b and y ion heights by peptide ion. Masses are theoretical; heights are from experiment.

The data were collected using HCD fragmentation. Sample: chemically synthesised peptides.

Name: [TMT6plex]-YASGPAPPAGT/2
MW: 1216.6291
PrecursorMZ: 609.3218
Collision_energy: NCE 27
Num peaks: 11
345.177 40 y4+
393.234 10 b1+
442.230 549 y5+
464.271 20 b2+
551.303 20 b3+
608.324 80 b4+
610.320 70 y7+
705.377 30 b5+
776.414 999 b6+
873.467 20 b7+
1041.557 40 b9+

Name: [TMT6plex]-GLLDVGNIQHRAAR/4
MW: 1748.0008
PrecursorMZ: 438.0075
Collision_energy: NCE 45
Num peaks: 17
175.119 340 y1+
237.151 10 y4++
246.156 50 y2+
287.192 759 b1+
305.680 80 y5++
317.193 160 y3+
369.710 50 y6++
400.276 999 b2+
426.252 50 y7++
483.273 40 y8++
511.784 190 y9++
513.360 280 b3+
561.318 40 y10++
610.353 20 y5+
618.831 10 y11++
628.387 759 b4+
738.412 10 y6+

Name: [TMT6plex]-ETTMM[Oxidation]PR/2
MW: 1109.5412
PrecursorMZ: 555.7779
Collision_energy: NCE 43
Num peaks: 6
175.119 549 y1+
272.172 410 y2+
359.213 340 b1+
460.260 330 b2+
561.308 999 b3+
692.349 609 b4+

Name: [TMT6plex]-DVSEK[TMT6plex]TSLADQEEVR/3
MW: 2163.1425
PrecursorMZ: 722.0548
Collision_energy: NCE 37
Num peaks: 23
175.119 473 y1+
274.187 421 y2+
345.197 263 b1+
403.230 158 y3+
444.266 105 b2+
509.303 105 b5++
559.827 105 b6++
603.343 158 b7++
659.885 210 b8++
660.331 579 y5+
695.403 158 b9++
752.917 999 b10++
775.358 53 y6+
816.946 158 b11++
846.395 53 y7+
860.949 105 y13++
881.467 210 b12++
910.484 158 y14++
945.988 263 b13++
959.479 105 y8+
995.523 158 b14++
1046.511 53 y9+
1147.559 53 y10+

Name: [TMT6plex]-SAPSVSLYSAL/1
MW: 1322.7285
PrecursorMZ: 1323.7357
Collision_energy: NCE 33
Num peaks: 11
317.202 360 b1+
388.239 979 b2+
485.292 70 b3+
572.324 490 b4+
671.393 719 b5+
758.425 999 b6+
871.509 719 b7+
936.504 100 y9+
1034.572 589 b8+
1121.604 410 b9+
1192.641 270 b10+

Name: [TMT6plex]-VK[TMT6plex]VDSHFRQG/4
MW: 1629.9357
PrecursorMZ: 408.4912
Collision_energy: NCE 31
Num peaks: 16
322.667 150 y5++
329.239 10 b1+
343.752 90 b2++
360.199 70 y3+
366.183 310 y6++
375.566 30 b6+++
393.286 40 b3++
434.909 10 y9+++
450.800 999 b4++
476.622 30 b8+++
494.316 300 b5++
507.267 480 y4+
562.845 30 b6++
644.326 40 y5+
731.358 10 y6+
846.385 20 y7+

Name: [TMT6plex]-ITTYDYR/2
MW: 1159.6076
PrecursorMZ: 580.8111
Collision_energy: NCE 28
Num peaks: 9
175.119 40 y1+
338.182 999 y2+
343.254 50 b1+
444.302 20 b2+
545.350 20 b3+
708.413 10 b4+
818.368 20 y6+
823.440 559 b5+
986.503 10 b6+

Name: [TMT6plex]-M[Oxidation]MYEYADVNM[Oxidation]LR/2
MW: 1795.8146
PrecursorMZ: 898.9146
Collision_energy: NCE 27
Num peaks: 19
175.119 360 y1+
288.203 80 y2+
377.206 230 b1+
435.238 50 y3+
508.246 190 b2+
549.281 70 y4+
648.350 999 y5+
671.309 150 b3+
763.377 90 y6+
800.352 300 b4+
834.414 569 y7+
963.415 110 b5+
997.477 180 y8+
1034.453 120 b6+
1126.520 90 y9+
1149.479 559 b7+
1248.548 100 b8+
1289.583 90 y10+
1420.624 80 y11+

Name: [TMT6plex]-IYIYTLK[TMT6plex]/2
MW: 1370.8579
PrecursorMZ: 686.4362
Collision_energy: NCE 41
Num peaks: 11
343.254 999 b1+
376.276 659 y1+
489.360 350 y2+
506.318 859 b2+
590.407 320 y3+
619.402 370 b3+
753.471 320 y4+
782.465 190 b4+
866.555 110 y5+
883.513 100 b5+
1029.618 140 y6+

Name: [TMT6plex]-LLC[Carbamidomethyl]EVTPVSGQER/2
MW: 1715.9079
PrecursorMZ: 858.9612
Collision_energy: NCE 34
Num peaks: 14
175.119 444 y1+
343.254 999 b1+
456.338 555 b2+
616.369 222 b3+
745.412 666 b4+
772.395 555 y7+
844.480 555 b5+
873.442 444 y8+
945.528 777 b6+
972.511 333 y9+
1101.553 222 y10+
1141.649 222 b8+
1261.584 444 y11+
1374.668 555 y12+